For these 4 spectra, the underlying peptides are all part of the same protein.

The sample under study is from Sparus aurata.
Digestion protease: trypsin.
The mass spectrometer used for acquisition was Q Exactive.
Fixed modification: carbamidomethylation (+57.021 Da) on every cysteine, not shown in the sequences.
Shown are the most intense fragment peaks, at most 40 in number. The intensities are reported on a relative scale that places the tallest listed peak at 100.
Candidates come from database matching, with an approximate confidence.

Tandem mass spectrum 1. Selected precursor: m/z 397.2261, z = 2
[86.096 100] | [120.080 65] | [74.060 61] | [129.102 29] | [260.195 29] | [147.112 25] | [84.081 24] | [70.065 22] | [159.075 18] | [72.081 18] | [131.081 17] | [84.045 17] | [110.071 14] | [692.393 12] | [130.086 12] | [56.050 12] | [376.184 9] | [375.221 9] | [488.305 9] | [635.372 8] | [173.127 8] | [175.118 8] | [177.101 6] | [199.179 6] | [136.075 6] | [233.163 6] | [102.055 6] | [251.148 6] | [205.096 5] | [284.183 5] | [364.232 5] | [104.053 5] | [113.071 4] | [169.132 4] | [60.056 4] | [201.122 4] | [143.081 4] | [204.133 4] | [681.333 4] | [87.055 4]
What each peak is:
- 147.112: y1+ +K
- 260.195: y2+ +L
- 375.221: y3+ +D
- 488.305: y4+ +L
- 635.372: y5+ +F
- 692.393: y6+ +G
- 159.075: b2+ +TG
- 129.102: y1-H2O+
- 130.086: y1-NH3+
- 74.060: a1+
- 131.081: a2+
- 177.101: int GF-CO
- 205.096: int GF
- 376.184: int FLD
- 84.081: imm. K-NH3
- 86.096: imm. L/I
- 120.080: imm. F
Likeliest peptide: TGFLDLK (near certain)

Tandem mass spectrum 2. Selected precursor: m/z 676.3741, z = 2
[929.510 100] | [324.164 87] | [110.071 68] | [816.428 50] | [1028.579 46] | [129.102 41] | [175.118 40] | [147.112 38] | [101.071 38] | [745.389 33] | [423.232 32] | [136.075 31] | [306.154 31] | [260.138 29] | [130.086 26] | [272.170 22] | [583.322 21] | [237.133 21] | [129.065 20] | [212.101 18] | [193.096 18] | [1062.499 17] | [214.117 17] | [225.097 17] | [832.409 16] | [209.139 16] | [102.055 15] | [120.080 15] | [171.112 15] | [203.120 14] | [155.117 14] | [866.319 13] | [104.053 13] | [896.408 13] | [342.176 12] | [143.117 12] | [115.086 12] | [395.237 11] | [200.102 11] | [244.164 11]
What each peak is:
- 175.118: y1+ +R
- 745.389: y7+
- 816.428: y8+ +A
- 929.510: y9+ +L
- 1028.579: y10+ +V
- 583.322: y11++ +H
- 324.164: b3+ +VSH
- 423.232: b4+ +V
- 306.154: b3-H2O+
- 395.237: a4+
- 129.065: int AG
- 200.102: int QA
- 209.139: int HV-CO
- 225.097: int SH
- 237.133: int HV
- 101.071: imm. Q
- 110.071: imm. H
Likeliest peptide: VSHVLASLQAGNR (near certain)

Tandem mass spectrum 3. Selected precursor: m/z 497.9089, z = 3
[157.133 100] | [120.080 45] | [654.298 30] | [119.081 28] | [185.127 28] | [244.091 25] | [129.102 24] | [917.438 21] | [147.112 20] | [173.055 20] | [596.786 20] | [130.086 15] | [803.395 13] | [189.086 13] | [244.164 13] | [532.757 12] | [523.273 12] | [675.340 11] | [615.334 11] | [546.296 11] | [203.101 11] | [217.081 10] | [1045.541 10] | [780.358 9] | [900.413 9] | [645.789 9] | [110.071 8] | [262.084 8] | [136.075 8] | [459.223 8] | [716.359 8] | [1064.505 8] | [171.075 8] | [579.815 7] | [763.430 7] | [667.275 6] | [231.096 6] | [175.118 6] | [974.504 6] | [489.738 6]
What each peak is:
- 147.112: y1+ +K
- 546.296: y4+ +NRE
- 675.340: y5+ +E
- 803.395: y6+ +Q
- 917.438: y7+ +N
- 459.223: y7++
- 1064.505: y8+ +F
- 532.757: y8++
- 596.786: y10++ +GA
- 654.298: y11++ +D
- 185.127: b2+ +AL
- 129.102: y1-H2O+
- 130.086: y1-NH3+
- 900.413: y7-NH3+
- 645.789: y11-NH3++
- 157.133: a2+
- 173.055: int DG
- 244.091: int EN
- 120.080: imm. F
Likeliest peptide: ALDGAFNQENREK (near certain)

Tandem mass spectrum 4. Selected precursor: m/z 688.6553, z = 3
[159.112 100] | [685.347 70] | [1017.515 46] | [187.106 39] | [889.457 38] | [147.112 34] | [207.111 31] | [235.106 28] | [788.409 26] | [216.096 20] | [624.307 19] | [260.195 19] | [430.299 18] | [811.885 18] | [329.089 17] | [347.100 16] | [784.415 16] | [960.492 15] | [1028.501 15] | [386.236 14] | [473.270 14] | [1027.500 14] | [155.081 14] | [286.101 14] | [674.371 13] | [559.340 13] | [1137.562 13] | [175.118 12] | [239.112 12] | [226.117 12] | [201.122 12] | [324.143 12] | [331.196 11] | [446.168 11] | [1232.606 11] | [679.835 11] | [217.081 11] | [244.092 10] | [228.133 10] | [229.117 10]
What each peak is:
- 147.112: y1+ +K
- 260.195: y2+ +L
- 430.299: y4+ +GL
- 559.340: y5+ +E
- 674.371: y6+ +D
- 788.409: y7+ +N
- 889.457: y8+ +T
- 960.492: y9+ +A
- 1017.515: y10+ +G
- 1232.606: y12+ +SQ
- 187.106: b2+ +SV
- 159.112: a2+
- 201.122: int VE-CO
- 216.096: int SQ
- 229.117: int VE
- 329.089: int EGC-H2O
- 347.100: int EGC
- 446.168: int VEGC
Likeliest peptide: SVEGCVEASQGATNDEGLLK (near certain)

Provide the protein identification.
Talin 1 (TLN1, A0A671YKR0).